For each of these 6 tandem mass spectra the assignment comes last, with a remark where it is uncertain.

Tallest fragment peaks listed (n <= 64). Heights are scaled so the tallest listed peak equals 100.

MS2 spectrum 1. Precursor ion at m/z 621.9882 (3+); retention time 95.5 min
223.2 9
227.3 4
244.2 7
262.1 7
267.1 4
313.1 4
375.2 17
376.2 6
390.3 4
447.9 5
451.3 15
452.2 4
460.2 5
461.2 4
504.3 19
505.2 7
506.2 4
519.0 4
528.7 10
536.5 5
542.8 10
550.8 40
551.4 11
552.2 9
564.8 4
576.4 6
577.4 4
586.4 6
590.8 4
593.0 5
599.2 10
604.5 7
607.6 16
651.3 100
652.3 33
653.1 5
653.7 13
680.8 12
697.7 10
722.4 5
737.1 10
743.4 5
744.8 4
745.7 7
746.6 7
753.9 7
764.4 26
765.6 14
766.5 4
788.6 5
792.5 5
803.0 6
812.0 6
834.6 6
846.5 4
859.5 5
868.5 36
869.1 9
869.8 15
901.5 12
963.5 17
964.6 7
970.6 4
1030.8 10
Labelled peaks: y2 +SR 262.1; y3 +I 375.2; y4 +E 504.3; y5 +F 651.3; y6 +I 764.4; y7 +H 901.5; y7^2 451.3; y10^2 +YIE 653.7; y11^2 +S 697.7; y12^2 +L 753.9; y14^2 +DN 868.5; b7 834.6; b8 +E 963.5; b9^2 +H 550.8; b10^2 +I 607.6; b11^2 +F 680.8; y3 iso1 376.2; y4 iso1 505.2; y5 iso1 652.3; y6 iso1 765.6; b8 iso1 964.6
Proposed peptide: KDNLSYIEHIFEISR (confidence 90%)
Protein: Astrocytic phosphoprotein PEA-15 (PEA15, Q15121)
Taxon: Homo sapiens
Measured neutral mass: 1862.943 Da

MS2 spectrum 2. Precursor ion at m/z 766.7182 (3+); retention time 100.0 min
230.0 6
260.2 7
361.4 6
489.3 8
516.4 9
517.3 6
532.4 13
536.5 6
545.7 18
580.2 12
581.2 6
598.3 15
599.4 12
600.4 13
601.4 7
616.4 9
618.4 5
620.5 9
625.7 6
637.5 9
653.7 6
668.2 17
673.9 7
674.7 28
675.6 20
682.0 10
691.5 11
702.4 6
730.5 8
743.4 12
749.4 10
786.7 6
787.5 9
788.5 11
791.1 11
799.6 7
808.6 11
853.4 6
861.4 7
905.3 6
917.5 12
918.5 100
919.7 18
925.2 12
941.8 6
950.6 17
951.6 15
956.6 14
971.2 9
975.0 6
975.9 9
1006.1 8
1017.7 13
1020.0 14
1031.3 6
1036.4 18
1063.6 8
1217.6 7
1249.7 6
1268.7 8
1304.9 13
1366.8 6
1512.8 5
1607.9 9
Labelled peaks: y2 +IK 260.2; y5 +DGL 545.7; y6 +E 674.7; y8 +YL 950.6; y11^2 +ADV 618.4; b9 1063.6; b11 +AD 1249.7; b11^2 625.7; b18^2 1020.0; y14-H2O^2 791.1; b7 or y7 787.5
Proposed peptide: IINDDQ[Deamidated]SLYADVYLEDGLIK (confidence 45%); IIN[Deamidated]DDQSLYADVYLEDGLIK (confidence 40%); other (confidence 15%)
The doubt is over which residue is modified.
Protein: Dihydropyrimidinase-related protein 1 (CRMP1, Q14194)
Taxon: Homo sapiens
Measured neutral mass: 2297.133 Da

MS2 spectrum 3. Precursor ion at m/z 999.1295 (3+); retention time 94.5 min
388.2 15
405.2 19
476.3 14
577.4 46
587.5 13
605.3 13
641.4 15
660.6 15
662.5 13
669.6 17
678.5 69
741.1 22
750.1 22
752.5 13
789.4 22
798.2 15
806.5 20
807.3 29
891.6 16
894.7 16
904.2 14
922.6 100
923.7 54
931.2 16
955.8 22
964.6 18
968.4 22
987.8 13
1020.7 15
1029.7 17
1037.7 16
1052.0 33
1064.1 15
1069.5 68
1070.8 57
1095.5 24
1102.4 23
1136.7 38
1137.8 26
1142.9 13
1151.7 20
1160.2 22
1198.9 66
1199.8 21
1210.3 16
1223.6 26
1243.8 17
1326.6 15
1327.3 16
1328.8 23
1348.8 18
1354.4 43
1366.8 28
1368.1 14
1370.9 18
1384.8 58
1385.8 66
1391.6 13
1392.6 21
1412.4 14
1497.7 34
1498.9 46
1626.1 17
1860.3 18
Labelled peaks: y3 +DDR 405.2; y4 +A 476.3; y5 +T 577.4; y7 +ET 807.3; y8 +D 922.6; y9 +F 1069.5; y10 +E 1198.9; y12 +GE 1384.8; y13 +L 1497.7; y14 +Q 1626.1; y19^2 1102.4; y24^2 1391.6; b8 894.7; b10 +EI 1136.7; b12 +SF 1370.9; b13 +Q 1498.9; b13^2 750.1; b14^2 +L 806.5; b18^2 1037.7; b19^2 +D 1095.5; b21^2 +ET 1210.3; y7-H2O 789.4; y6 or b6 678.5; b11 or y21^2 1223.6; y8 iso1 923.7; b10 iso1 1137.8; y10 iso1 1199.8
Proposed peptide: TLSTFKN[Deamidated]TEISFQLGEEFDETTADDR (confidence 55%); TLSTFKNTEISFQ[Deamidated]LGEEFDETTADDR (confidence 20%); other (confidence 25%)
The doubt is over which residue is modified.
Measured neutral mass: 2994.367 Da

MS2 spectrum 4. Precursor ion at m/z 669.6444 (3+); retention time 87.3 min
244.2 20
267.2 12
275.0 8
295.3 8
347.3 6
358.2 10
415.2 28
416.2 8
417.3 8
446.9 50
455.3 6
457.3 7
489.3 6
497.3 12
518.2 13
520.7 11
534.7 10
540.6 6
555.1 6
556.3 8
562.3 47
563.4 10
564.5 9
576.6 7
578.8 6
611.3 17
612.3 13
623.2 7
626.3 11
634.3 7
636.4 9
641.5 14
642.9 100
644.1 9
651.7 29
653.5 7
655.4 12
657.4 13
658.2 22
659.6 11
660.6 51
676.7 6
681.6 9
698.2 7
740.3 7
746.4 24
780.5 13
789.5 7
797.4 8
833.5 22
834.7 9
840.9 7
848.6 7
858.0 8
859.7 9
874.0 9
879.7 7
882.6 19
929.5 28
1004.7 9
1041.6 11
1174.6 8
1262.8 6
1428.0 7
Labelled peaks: y2 +PK 244.2; y3 +N 358.2; y4 +G 415.2; y5 +M[Oxidation] 562.3; y7 +AI 746.4; y8 +S 833.5; y8^2 417.3; b2 +FF 295.3; b4 +DS 497.3; b8 929.5; b17^2 882.6; y6-H2O 657.4; b5-H2O 626.3; b11-H2O^2 578.8; a2 267.2; b11 or y12-NH3 1174.6; y4 iso1 416.2; y5 iso1 563.4
Proposed peptide: FFDSFGN[Deamidated]LSSASAIM[Oxidation]GNPK (confidence 85%); other (confidence 15%)
Measured neutral mass: 2005.911 Da

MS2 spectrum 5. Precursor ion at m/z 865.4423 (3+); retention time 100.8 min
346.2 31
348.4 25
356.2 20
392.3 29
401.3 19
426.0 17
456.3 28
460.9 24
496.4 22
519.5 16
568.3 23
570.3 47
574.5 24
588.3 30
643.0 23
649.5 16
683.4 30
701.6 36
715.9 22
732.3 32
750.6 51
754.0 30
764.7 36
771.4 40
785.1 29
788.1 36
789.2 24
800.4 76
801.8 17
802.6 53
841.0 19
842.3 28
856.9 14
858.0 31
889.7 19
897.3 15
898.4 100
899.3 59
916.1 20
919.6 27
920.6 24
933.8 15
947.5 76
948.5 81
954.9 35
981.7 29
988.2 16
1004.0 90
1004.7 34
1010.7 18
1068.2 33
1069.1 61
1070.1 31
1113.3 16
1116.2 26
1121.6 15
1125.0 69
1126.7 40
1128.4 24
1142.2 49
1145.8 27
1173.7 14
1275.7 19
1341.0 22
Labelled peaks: no assignments
Proposed peptide: not identified
Measured neutral mass: 2593.305 Da

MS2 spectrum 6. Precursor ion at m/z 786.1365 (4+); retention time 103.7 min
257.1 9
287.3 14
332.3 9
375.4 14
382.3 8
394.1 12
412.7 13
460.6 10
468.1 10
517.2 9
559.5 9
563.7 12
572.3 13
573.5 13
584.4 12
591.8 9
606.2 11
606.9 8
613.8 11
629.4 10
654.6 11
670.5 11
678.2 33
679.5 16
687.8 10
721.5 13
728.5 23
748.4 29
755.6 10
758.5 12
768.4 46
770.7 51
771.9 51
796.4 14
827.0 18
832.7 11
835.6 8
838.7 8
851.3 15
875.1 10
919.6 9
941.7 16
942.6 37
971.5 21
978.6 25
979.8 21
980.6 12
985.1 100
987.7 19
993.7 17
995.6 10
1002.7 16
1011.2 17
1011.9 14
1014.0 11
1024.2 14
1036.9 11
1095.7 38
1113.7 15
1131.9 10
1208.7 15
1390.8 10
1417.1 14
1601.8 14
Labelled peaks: y10^2 678.2; y16^2 993.7; y19^3 +DTT 768.4; y24^3 941.7; b13^2 670.5; b15^2 +LG 755.6; b20^2 1095.7; y9-NH3 1208.7
Proposed peptide: SMVAVM[Oxidation]DSDTTGKLGFEEFKYLWNNIK picked at isotope +2 (confidence 30%); SM[Oxidation]VAVMDSDTTGKLGFEEFKYLWNNIK picked at isotope +2 (confidence 10%); other (confidence 60%)
The doubt is over which residue is modified.
Measured neutral mass: 3140.517 Da (M+2 peak)

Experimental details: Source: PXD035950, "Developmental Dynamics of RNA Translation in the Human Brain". Biological source: Homo sapiens. Proteolytic enzyme: trypsin. Mass spectrometer LTQ Orbitrap Velos, fragmentation CID. Fragments were measured at unit resolution, so match them within 0.5 m/z.